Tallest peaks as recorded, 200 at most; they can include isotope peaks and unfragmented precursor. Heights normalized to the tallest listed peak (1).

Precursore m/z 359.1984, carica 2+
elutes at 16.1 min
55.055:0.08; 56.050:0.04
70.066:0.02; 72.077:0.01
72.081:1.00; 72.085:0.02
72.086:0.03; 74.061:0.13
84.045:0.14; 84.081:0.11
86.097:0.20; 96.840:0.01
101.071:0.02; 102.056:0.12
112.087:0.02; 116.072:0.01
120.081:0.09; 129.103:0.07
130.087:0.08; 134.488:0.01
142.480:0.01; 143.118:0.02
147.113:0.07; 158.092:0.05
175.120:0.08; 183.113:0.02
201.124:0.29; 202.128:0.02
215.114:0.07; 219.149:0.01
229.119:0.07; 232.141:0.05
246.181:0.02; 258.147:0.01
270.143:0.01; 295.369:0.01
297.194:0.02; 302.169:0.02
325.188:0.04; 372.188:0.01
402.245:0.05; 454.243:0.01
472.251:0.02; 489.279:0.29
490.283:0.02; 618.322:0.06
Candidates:
1. VESGLGR (confident)
Modified residues: none | Share of listed intensity explained: 72% | Bond coverage: 5 of 6
Ions assigned: y1 175.12, y2 232.14, y4 402.25, y5 489.28, y6 618.32, b2 229.12, y1-NH3 158.09, y2-NH3 215.11, y5-NH3 472.25, a2 201.12, internal-SGL 258.15, immonium V 72.08, immonium E-H2O 84.05, immonium L/I 86.10, immonium E 102.06, immonium R-NH3 112.09, a2 iso1 202.13, y5 iso1 490.28

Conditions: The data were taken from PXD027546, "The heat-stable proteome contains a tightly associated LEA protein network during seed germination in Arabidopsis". Species sampled: Arabidopsis thaliana. Sample conditions: strain: Col-0; genotype: wild type; extract: heat-stable protein fraction. The proteins were cleaved with trypsin. The fragmentation method was HCD, and the measurements were made on Q Exactive HF.